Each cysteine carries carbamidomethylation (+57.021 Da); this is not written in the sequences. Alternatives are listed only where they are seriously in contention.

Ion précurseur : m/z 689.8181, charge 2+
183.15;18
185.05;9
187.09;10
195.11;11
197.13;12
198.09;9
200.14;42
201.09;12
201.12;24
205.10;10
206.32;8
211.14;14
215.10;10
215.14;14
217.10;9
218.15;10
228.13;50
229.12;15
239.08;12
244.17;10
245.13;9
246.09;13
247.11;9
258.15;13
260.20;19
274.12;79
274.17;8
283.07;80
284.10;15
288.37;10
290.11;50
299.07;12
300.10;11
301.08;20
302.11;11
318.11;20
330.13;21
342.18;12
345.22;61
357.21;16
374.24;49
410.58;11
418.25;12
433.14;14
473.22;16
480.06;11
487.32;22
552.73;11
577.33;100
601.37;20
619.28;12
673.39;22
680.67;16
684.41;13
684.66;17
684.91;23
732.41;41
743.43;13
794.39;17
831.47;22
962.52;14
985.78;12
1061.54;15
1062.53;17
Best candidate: DW(ox)DDVMNLNIK (prob. 99%)
Modifications: oxidation on W2 | Precursor mass error: -1.3 ppm | Matched intensity: 26% | Precursor neutral mass: 1377.622 Da
Annotation:
| m/z | ion |
|---|---|
| 260.20 | y2 |
| 290.11 | a2 |
| 300.10 | b2-H2O |
| 318.11 | b2 |
| 330.13 | int(DDV) |
| 342.18 | int(NLN) |
| 357.21 | y3-NH3 |
| 374.24 | y3 |
| 433.14 | b3 |
| 473.22 | int(MNLN) |
| 487.32 | y4 |
| 601.37 | y5 |
| 732.41 | y6 |
| 831.47 | y7 |
| 1061.54 | y9 |

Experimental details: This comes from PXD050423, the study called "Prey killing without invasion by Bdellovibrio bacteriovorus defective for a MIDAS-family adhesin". Protease used: trypsin. Acquisition: HCD on Q Exactive.